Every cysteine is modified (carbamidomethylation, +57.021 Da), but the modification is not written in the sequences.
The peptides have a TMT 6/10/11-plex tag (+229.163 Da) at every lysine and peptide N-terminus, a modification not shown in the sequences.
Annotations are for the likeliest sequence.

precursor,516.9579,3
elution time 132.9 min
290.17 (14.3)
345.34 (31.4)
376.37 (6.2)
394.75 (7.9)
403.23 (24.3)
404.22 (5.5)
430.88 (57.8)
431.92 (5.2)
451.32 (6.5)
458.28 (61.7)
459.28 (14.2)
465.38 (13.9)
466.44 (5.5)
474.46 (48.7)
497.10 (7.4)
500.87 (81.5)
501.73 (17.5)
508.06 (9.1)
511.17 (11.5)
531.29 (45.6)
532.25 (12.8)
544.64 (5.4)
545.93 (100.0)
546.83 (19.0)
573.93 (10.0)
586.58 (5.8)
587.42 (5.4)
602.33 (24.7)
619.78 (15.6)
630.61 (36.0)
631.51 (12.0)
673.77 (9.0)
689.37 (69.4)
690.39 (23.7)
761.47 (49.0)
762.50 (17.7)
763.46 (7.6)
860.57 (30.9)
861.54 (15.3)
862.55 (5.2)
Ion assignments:
290.17 → y_2
403.23 → y_3
531.29 → y_4
602.33 → y_5
689.37 → y_6
345.34 → y_6^2+
394.75 → y_7^2+
497.10 → y_9^2+
761.47 → b_5
860.57 → b_6
430.88 → b_6^2+
474.46 → b_7^2+
573.93 → b_9^2+
630.61 → b_10^2+
465.38 → b_7-H2O^2+
500.87 → b_8-H2O^2+
511.17 → precursor-H2O^3+
404.22 → y_3 isotope
532.25 → y_4 isotope
690.39 → y_6 isotope
762.50 → b_5 isotope
861.54 → b_6 isotope
ID: LVDFGVSAQLDR
ID confidence: confident
Modifications: only the fixed ones | Formula: C66[13C]4H114N17[15N]O21 | Precursor error: +0.5 ppm | Matched intensity: 67% | Cleavages seen: 7 of 11 | Observed mass: 1547.852 Da | Order not shown by the fragments: L1-D3, F4-G5, D11-R12

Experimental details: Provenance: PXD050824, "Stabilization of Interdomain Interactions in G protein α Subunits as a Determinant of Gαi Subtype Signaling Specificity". Material from Homo sapiens was analysed. On-bead tryptic digestion of proximity-labeled proteins, TMT 11-plex labeling, high-pH reversed-phase fractionation into eight fractions; nanoLC C18 50 cm, Orbitrap Fusion with multinotch SPS-MS3 quantitation. Proteins were digested with trypsin. The instrument was Orbitrap Fusion, and the fragmentation method was CID. The fragment scans are low resolution (about ±0.5 m/z).